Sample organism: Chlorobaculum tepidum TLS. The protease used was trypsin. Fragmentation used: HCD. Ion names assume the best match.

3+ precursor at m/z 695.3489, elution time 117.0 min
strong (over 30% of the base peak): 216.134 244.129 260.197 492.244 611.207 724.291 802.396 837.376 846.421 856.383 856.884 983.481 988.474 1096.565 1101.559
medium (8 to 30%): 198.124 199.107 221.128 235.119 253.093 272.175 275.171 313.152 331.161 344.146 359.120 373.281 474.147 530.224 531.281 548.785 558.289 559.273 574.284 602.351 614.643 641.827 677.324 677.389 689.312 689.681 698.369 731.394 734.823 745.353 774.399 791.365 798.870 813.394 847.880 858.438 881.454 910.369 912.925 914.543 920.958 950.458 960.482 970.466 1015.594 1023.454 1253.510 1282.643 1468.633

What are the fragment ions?
216.134 (a3); 221.128 (b5-H2O^2+); 244.129 (b3); 253.093 (int(HD)); 260.197 (y2); 313.152 (b4-H2O); 331.161 (b4); 344.146 (int(DDL)); 359.120 (int(DEN)); 373.281 (y3); 474.147 (int(DEND)); 492.244 (y8^2+); 530.224 (int(DDLW)); 548.785 (y9^2+); 574.284 (b6); 602.351 (y5); 641.827 (y10^2+); 677.324 (b12^2+); 689.312 (b7); 698.369 (y11^2+); 731.394 (y6); 774.399 (a8); 798.870 (b14^2+); 802.396 (b8); 813.394 (y13^2+); 846.421 (y7); 856.383 (b15^2+); 856.884 (b15^2+ 13C); 912.925 (b16^2+); 920.958 (y15^2+); 960.482 (a9); 970.466 (b9-H2O); 983.481 (y8); 988.474 (b9); 1096.565 (y9); 1101.559 (b10); 1282.643 (y10)

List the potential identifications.
SGVSKDDLWIHDENDLIK
Est. probability: 99%

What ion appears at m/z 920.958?
The peak at m/z 920.958 is y15^2+: the last 15 residues (SKDDLWIHDENDLIK), charge 2+.

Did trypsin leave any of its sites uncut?
1 (after K5).

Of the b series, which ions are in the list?
b3, b4, b6, b7, b8, b9, b10, b12, b14, b15 and b16.